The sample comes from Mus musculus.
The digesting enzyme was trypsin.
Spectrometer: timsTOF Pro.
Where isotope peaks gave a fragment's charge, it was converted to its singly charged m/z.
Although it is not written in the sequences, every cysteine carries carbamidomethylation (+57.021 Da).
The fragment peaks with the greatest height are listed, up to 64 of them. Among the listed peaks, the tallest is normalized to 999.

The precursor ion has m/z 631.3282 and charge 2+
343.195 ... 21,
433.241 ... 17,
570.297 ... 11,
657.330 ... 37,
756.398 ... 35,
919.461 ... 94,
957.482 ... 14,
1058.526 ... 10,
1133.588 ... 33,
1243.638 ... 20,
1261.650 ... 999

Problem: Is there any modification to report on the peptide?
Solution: Yes. To report: hydroxyisobutyrylation on K3.

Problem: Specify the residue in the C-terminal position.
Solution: It is lysine (K).

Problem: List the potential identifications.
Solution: GAK[+86.0368]YVSHGATGK
Confidence in the match: probable

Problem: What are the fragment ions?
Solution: 1261.650 (precursor); 919.461 (y9); 657.330 (y7); 756.398 (y8); 1133.588 (y10); 343.195 (b3); 433.241 (y5); 957.482 (b9); 570.297 (y6); 1058.526 (b10)

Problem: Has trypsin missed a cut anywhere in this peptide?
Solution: The peptide contains none.

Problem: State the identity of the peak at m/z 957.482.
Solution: Peak m/z 957.482 -> b9: the first 9 residues (GAKYVSHGA), charge 1+.

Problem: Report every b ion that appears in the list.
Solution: b3, b9 and b10.